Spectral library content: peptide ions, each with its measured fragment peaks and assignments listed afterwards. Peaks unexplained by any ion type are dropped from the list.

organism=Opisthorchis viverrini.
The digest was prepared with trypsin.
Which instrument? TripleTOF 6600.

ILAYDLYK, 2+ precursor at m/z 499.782
1) 147.111, 1 y1+
2) 199.183, 41 a2+
3) 227.177, 22 b2+
4) 298.215, 2 b3+
5) 310.175, 3 y2+
6) 350.138, 3 internal-AYD
7) 423.263, 2 y3+
8) 463.219, 2 internal-LAYD
9) 538.281, 2 y4+
10) 701.344, 7 y5+
11) 772.389, 100 y6+
12) 885.474, 34 y7+
13) 998.556, 7 p+
Est. probability: 99%

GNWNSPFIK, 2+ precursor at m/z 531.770
1) 120.079, 12 immonium F
2) 129.103, 10 y1-H2O+
3) 130.085, 17 y1-NH3+
4) 147.113, 35 y1+
5) 155.044, 14 b2-NH3+
6) 159.094, 74 immonium W
7) 172.070, 36 b2+
8) 260.200, 19 y2+
9) 341.122, 14 b3-NH3+
10) 358.153, 29 b3+
11) 446.238, 31 y7++
12) 455.166, 10 b4-NH3+
13) 472.198, 10 b4+
14) 504.313, 62 y4+
15) 542.198, 22 b5-NH3+
16) 559.219, 12 b5+
17) 573.330, 25 y5-H2O+
18) 591.352, 49 y5+
19) 705.383, 100 y6+
20) 786.309, 12 b7-NH3+
21) 874.452, 29 y7-NH3+
22) 891.484, 52 y7+
23) 899.388, 17 b8-NH3+
24) 1062.542, 41 p+
Est. probability: 99%